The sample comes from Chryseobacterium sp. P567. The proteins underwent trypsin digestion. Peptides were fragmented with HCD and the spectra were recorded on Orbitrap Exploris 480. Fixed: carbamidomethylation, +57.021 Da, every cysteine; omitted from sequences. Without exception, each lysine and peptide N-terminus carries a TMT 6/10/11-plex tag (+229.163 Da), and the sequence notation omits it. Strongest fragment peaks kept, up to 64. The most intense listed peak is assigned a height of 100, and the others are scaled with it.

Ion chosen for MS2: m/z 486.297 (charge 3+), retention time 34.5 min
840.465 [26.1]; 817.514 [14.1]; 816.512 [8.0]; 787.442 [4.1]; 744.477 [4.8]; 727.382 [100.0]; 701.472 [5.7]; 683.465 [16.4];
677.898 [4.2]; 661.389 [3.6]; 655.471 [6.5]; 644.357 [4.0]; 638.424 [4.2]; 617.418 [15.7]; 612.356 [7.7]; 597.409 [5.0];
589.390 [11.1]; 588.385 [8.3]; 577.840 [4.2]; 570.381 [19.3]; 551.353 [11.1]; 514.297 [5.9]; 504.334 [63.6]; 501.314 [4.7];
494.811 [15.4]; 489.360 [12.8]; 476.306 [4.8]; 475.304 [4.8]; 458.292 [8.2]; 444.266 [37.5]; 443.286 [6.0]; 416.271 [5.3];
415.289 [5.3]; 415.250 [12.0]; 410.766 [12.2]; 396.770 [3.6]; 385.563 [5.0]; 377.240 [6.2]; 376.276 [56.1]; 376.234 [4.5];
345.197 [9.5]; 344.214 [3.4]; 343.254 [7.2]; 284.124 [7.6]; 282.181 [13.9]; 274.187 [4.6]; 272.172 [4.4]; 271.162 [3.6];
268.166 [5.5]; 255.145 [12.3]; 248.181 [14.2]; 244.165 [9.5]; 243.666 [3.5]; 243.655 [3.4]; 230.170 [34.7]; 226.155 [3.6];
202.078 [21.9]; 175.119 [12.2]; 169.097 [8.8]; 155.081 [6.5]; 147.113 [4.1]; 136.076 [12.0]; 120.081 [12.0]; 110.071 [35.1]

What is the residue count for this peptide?
9 residues long.

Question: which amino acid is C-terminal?
It is lysine (K).

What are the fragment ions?
376.276 y1, 504.334 y2, 617.418 y3, 345.197 b1, 444.266 b2, 612.356 b4, 727.382 b5, 840.465 b6, 416.271 a2, 268.166 int VPA, 284.124 int PAD, 230.170 tag ion

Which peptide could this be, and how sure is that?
{"DVPADLLQK": 0.99}

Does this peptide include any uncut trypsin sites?
Missed sites: 0.